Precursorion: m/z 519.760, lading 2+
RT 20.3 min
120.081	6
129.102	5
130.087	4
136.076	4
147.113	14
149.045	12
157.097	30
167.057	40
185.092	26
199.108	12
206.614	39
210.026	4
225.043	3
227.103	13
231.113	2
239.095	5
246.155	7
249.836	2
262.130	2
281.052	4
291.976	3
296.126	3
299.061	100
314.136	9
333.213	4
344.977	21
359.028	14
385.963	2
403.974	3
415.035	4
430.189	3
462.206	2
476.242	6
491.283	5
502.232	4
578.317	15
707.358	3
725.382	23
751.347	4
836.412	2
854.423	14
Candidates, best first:
  SPEFSSASVK, 99%
Formula: C45H71N11O17
Monoisotopic mass: 1037.5029 Da
Share of listed intensity explained: 34%
Bond coverage: 7 of 9
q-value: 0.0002
Neutral mass: 1037.505 Da
Order not fixed by the main ion series: S6-A7, S8-V9
Labelled peaks: 157.097 (a_2); 185.092 (b_2); 725.382 (y_7); 578.317 (y_6); 147.113 (y_1); 854.423 (y_8); 314.136 (b_3); 120.081 (immonium F); 476.242 (y_9(2+)); 491.283 (y_5); 129.102 (y_1-H2O); 130.087 (y_1-NH3); 333.213 (y_3); 296.126 (b_3-H2O); 836.412 (y_8-H2O)

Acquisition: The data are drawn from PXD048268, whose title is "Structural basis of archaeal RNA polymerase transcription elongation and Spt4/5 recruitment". The sample was taken from Pyrococcus furiosus. Digestion of the proteins employed trypsin. Spectrometer: Q Exactive HF.